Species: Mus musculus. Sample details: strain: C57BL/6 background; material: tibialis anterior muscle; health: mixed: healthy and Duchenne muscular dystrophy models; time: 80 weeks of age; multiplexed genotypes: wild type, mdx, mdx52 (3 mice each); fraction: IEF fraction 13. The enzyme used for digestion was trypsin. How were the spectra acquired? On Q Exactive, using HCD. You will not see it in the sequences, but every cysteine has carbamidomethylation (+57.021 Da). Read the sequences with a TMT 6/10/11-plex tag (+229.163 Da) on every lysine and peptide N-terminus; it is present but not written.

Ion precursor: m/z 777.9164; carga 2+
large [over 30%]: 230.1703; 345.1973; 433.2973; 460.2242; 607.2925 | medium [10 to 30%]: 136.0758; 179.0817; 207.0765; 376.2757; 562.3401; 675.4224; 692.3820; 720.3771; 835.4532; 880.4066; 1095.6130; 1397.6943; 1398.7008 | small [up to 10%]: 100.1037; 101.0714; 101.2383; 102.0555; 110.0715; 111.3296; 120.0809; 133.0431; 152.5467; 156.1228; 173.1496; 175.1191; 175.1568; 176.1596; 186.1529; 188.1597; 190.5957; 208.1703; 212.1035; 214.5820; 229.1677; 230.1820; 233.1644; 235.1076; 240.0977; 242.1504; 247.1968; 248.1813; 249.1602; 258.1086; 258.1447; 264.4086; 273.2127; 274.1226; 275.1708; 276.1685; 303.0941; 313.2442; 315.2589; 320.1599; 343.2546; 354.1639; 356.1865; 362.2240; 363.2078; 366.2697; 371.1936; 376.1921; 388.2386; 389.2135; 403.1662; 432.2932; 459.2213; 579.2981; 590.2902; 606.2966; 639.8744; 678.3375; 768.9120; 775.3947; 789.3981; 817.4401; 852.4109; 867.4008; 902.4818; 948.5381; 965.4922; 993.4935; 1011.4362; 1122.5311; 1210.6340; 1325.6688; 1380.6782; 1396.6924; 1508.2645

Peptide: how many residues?
9 amino acid residues.

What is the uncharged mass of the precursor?
1553.818 Da, where the mass equals 2 times (m/z − 1.00728).

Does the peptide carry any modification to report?
No, nothing to report.

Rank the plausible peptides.
DDFLCLEGK
Probability: 0.99

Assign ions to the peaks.
102.0555 E immonium, 120.0809 F immonium, 133.0431 C(cam) immonium, 230.1703 cleaved tag, 274.1226 internal LC, 345.1973 b1, 376.2757 y1, 403.1662 internal CLE, 433.2973 y2, 460.2242 b2, 562.3401 y3, 579.2981 a3, 607.2925 b3, 675.4224 y4, 692.3820 a4, 720.3771 b4, 768.9120 parent-18^2+, 817.4401 y5-18, 835.4532 y5, 852.4109 a5, 880.4066 b5, 948.5381 y6, 965.4922 a6, 993.4935 b6, 1095.6130 y7, 1122.5311 b7, 1210.6340 y8

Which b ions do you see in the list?
b1, b2, b3, b4, b5, b6 and b7.